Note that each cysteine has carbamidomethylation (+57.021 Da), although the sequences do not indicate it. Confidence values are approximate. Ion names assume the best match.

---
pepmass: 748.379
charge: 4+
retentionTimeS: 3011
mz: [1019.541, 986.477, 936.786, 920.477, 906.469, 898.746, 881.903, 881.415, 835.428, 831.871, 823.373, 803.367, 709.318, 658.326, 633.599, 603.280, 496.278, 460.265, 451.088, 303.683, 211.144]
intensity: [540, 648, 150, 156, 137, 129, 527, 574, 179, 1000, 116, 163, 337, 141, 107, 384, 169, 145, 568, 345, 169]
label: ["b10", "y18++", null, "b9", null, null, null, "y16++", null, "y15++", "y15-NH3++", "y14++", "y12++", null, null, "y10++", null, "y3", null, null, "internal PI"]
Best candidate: LALDLEAHGVPIVGTSPDMIDAAEDRER
Confidence: 90%
Could also be: -
Mods: none
Elemental formula: C127H208N36O45S
Calculated mass: 2989.4815 Da
Backbone bonds with an ion: 8 of 27
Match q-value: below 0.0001
Measured neutral mass: 2989.487 Da
Order not shown by the fragments: L1-G9, P11-I12, T15-S16, P17-D18, M19-D25, R26-R28

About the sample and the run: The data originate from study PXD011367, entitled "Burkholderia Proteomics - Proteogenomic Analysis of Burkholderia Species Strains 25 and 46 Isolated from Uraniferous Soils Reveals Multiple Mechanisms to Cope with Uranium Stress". Taxonomy: Burkholderia sp. H5.7(2011). Recorded for this sample: strain: SRS-46; genome: SAMN08567954; material: cells; treatment: untreated (no uranium); dose: 0 µM uranium; time: 1 day; medium: 4 M medium with 0.04% yeast extract. Protein digestion was performed with trypsin. The instrument used was Q Exactive.